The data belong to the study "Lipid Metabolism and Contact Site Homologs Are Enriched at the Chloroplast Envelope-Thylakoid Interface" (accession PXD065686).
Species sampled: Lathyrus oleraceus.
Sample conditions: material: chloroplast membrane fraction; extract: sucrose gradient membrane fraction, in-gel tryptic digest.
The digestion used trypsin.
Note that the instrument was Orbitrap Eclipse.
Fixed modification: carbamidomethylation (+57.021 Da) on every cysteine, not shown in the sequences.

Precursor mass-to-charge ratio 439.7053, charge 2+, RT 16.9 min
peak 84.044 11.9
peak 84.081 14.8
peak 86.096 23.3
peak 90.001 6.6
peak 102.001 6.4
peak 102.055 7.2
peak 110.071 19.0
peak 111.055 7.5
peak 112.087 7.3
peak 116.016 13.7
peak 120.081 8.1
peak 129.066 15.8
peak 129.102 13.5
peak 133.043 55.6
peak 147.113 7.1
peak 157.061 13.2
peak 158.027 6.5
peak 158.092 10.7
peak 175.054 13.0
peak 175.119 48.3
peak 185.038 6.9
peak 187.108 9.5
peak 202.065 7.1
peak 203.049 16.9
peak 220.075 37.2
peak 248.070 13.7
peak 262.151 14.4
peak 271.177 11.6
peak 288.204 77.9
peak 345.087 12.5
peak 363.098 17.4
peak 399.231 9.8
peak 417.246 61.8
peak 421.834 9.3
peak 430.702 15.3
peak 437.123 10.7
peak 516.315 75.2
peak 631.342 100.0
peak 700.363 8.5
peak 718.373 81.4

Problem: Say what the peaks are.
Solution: 175.12 = y1 | 288.20 = y2 | 417.25 = y3 | 516.32 = y4 | 631.34 = y5 | 718.37 = y6 | 248.07 = b2 | 363.10 = b3 | 158.09 = y1-NH3 | 271.18 = y2-NH3 | 399.23 = y3-H2O | 700.36 = y6-H2O | 345.09 = b3-H2O | 133.04 = a1 | 220.08 = a2 | 430.70 = precursor-H2O^2+ | 84.04 = imm(E-H2O) | 86.10 = imm(L/I) | 102.06 = imm(E) | 112.09 = imm(R-NH3)

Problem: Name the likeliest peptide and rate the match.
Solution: CSDVELR
Confidence: 99%
Lower-ranked matches: none

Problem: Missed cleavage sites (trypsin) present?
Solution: None.

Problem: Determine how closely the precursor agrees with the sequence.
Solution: m/z calculated: 439.7055. Resulting error: -0.4 ppm.

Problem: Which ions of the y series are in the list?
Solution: y1, y2, y3, y4, y5 and y6.